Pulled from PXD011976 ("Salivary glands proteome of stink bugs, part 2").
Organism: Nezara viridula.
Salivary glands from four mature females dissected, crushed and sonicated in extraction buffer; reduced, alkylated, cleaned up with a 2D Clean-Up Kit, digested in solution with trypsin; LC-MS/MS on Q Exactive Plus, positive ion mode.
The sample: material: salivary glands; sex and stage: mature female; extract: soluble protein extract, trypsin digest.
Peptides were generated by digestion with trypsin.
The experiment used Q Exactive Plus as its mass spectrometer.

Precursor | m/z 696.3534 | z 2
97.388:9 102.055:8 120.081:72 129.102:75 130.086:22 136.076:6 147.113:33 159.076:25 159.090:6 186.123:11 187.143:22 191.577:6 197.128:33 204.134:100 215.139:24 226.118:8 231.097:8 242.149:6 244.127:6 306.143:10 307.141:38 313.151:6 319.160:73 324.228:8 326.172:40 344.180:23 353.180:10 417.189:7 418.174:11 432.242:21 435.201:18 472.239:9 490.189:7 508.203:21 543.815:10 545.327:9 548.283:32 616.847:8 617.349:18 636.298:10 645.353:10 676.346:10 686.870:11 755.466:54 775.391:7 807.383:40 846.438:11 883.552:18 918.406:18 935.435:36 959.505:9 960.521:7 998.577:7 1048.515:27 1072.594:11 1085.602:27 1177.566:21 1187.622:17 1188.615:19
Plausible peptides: {"LTELQMQIQC[+57.0215]K": "99%"}
Molecular formula: C58H102N16O19S2; Theoretical neutral mass: 1390.6949 Da; Matched intensity: 45%; Backbone bonds with an ion: 9 of 10; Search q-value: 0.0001; Protein: Tripeptidyl-peptidase 2 (NEZAVI_LOCUS9684, A0A9P0HEE7)
Marked peaks: 102.06 is imm(E) | 129.10 is y1-H2O | 130.09 is y1-NH3 | 147.11 is y1 | 187.14 is a2 | 197.13 is b2-H2O | 215.14 is b2 | 307.14 is y2 | 326.17 is b3-H2O | 344.18 is b3 | 417.19 is y3-H2O | 418.17 is y3-NH3 | 435.20 is y3 | 472.24 is internal-TELQ | 548.28 is y4 | 676.35 is y5 | 807.38 is y6 | 918.41 is y7-NH3 | 935.44 is y7 | 1048.52 is y8 | 1177.57 is y9
Another precursor seems to contribute: TGFSDKPILIDGK [z=2] - 159.08 is b2 | 204.13 is y2 | 306.14 is b3 | 319.16 is y3 | 432.24 is y4 | 508.20 is b5 | 545.33 is y5 | 636.30 is b6 | 755.47 is y7 | 846.44 is b8 | 883.55 is y8 | 1072.59 is b10 | 1187.62 is b11